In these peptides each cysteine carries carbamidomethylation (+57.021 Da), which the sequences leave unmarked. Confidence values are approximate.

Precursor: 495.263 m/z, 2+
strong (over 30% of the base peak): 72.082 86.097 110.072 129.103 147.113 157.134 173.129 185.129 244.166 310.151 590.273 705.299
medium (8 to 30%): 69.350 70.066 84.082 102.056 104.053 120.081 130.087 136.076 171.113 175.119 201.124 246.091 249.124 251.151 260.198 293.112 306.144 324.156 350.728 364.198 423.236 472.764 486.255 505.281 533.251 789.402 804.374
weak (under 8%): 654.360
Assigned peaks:
- P immonium, 70.066
- V immonium, 72.082
- K-17 immonium, 84.082
- L/I immonium, 86.097
- E immonium, 102.056
- y1-18, 129.103
- y1-17, 130.087
- y1, 147.113
- a2, 173.129
- b2, 201.124
- y2, 244.166
- parent-18^2, 486.255
- y7, 789.402
Leading candidate: SLSTEVEPK
Reliability: fairly confident, 90%
PTMs: none; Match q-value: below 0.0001; Measured neutral mass: 988.511 Da; Order taken from the database: S1-L2, S3-E7

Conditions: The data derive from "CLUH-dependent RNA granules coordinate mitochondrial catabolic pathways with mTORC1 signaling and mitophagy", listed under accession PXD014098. The sample derives from Mus musculus. Sample conditions: material: primary hepatocytes; genotype: liver-specific Cluh knockout. Digestion was done with trypsin. Tandem mass spectra were obtained on Q Exactive by means of HCD fragmentation.